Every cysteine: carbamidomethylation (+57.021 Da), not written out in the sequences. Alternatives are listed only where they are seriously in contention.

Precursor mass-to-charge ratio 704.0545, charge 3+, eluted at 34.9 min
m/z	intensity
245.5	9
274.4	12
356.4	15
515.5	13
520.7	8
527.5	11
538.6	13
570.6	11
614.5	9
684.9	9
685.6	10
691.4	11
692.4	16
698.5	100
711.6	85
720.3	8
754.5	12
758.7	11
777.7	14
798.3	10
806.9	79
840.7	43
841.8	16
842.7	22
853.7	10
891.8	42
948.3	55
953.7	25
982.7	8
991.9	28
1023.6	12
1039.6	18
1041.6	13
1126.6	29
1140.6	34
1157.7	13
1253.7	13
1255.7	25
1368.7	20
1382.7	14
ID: QSLVEDRETVIEPVLNLR (confidence 0.99)
PTMs: none
Chemical formula: C91H156N26O31
Theoretical neutral mass: 2109.1430 Da
Error: -0.6 ppm
Explained intensity: 55%
Cleavages seen: 10 of 17
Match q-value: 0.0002
Order taken from the database: V4-E5, R7-V10, L15-R18
Fragment annotation: precursor-H2O^3 = 698.5, y_6 = 711.6, y_16^2 = 948.3, y_7 = 840.7, y_15^2 = 891.8, y_17^2 = 991.9, y_8 = 953.7, y_7 M+1 = 841.8, y_6^2 = 356.4, y_13^2 = 777.7, b_10 = 1157.7, y_4 = 515.5, b_10-H2O^2 = 570.6, b_12-H2O^2 = 691.4, y_5 = 614.5, y_12^2 = 720.3, y_17-H2O^2 = 982.7

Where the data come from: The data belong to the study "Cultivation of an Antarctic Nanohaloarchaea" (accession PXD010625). Recorded for this sample: run type: fraction series; organism: Candidatus Nanohaloarchaeum antarcticus with Halorubrum lacusprofundi (enrichment co-culture); material: cells (whole cell protein extract); extract: SDS-PAGE gel slice, in-gel trypsin digest; fraction: gel slice 52-95 kDa. Protein cleavage by trypsin. Acquisition instrument: Orbitrap Fusion Lumos. MS2 resolution: low (0.5 m/z tolerance).